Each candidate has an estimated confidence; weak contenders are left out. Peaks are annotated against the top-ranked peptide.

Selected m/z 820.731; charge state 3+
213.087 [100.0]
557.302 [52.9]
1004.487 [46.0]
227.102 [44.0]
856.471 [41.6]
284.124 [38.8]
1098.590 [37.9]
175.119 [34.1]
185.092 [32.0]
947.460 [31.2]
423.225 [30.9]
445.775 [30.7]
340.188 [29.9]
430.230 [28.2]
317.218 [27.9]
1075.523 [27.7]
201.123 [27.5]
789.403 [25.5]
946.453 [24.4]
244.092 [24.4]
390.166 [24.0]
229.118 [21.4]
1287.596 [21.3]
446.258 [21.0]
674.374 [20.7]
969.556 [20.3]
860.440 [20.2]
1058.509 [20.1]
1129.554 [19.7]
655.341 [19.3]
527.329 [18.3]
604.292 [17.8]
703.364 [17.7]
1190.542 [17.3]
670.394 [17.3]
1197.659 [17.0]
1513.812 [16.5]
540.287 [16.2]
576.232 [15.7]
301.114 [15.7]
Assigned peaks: 317.218 y3; 446.258 y4; 674.374 y6; 789.403 y7; 860.440 y8; 947.460 y9; 1004.487 y10; 1075.523 y11; 1190.542 y12; 1287.596 y13; 390.166 b3; 604.292 b5; 703.364 b6; 946.453 b8; 527.329 y5-H2O; 1058.509 y11-NH3; 244.092 DAG internal; 284.124 PDA internal; 340.188 PEI internal
Peptide matches: {"YPEITVNELNPDAGSADEVEAVK": 0.99}
PTMs: none | Formula: C106H166N26O41 | Monoisotopic mass: 2459.1704 Da | Share of listed intensity explained: 43% | Precursor neutral mass: 2459.171 Da

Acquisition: The protein sample was treated with trypsin for digestion. Fragmentation was carried out by HCD, with Q Exactive as the instrument.